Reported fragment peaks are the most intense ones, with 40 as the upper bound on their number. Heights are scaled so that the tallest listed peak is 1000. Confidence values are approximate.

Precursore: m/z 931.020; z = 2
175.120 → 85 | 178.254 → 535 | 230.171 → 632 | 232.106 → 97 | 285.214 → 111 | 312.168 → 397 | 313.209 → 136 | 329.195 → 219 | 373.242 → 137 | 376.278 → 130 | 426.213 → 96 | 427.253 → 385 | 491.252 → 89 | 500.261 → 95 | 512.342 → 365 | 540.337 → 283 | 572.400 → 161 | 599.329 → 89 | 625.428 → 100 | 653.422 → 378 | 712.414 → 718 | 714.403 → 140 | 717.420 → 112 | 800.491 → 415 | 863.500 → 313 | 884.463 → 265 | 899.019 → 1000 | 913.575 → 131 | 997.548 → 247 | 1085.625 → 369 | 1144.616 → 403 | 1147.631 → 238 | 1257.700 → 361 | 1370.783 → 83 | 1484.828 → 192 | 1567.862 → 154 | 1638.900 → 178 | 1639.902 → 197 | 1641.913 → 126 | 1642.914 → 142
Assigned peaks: 899.019 precursor-CH4SO++ | 712.414 y7 | 230.171 tag ion | 800.491 b5-CH4SO | 1144.616 y11 | 312.168 y3-NH3 | 427.253 b2-CH4SO | 653.422 b4-CH4SO | 1085.625 b8-CH4SO | 1257.700 y12 | 540.337 b3-CH4SO | 884.463 y9 | 997.548 y10 | 329.195 y3 | 1484.828 y14 | 913.575 b6-CH4SO | 717.420 b4 | 426.213 y4-NH3 | 500.261 y5 | 491.252 b2 | 599.329 y6 | 175.120 y1 | 1370.783 y13
Proposed sequence: (+229.16)-M(+15.99)NILFIGDIVGNPGR (confidence 0.99)
Modified residues: a TMT 6/10/11-plex tag on the N-terminus and oxidation on M1 | Formula: C80[13C]4H138N21[15N]O23S | Calculated monoisotopic mass: 1860.0130 Da | Matched intensity: 68% | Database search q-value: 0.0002 | Protein's organism: Desulfitobacterium hafniense

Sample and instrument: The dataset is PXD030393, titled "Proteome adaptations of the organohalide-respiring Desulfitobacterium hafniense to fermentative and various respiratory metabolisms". Sample species: Desulfitobacterium hafniense DCB-2. Protease used: trypsin. For these measurements the instrument was Orbitrap Fusion Lumos and fragmentation was done by HCD.